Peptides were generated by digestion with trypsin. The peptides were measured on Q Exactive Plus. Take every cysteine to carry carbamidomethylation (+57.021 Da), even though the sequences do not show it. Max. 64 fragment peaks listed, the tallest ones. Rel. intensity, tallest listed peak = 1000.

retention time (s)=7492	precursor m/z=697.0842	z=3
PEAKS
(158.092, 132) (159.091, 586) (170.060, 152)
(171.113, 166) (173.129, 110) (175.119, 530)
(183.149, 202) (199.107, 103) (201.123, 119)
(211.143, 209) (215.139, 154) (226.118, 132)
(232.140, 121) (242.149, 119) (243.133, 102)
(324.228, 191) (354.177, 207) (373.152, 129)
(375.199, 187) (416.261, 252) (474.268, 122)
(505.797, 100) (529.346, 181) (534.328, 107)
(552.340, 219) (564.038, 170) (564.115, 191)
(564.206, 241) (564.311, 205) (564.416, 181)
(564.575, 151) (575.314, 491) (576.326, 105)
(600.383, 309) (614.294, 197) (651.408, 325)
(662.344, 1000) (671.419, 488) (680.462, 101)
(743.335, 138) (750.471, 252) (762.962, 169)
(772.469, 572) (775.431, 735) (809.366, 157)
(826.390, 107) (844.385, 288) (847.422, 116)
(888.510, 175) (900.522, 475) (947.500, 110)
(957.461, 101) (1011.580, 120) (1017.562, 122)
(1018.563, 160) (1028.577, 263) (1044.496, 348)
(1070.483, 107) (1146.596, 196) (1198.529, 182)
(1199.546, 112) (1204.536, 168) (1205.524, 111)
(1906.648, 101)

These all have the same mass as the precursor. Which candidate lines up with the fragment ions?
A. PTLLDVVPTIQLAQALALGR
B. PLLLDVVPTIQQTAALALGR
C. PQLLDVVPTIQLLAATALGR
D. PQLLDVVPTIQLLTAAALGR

The answer is B. How many b and y ions match? 6 for A, 14 for B, 5 for C and 5 for D.

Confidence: 0.99
Fragment assignments: y1-NH3 at 158.092; y1 at 175.119; a2 at 183.149; b2 at 211.143; y2 at 232.140; internal ALG at 242.149; b3 at 324.228; y4 at 416.261; y5 at 529.346; b5-H2O at 534.328; b5 at 552.340; y6 at 600.383; b6 at 651.408; y7 at 671.419; b7 at 750.471; y8 at 772.469; y9 at 900.522; y10 at 1028.577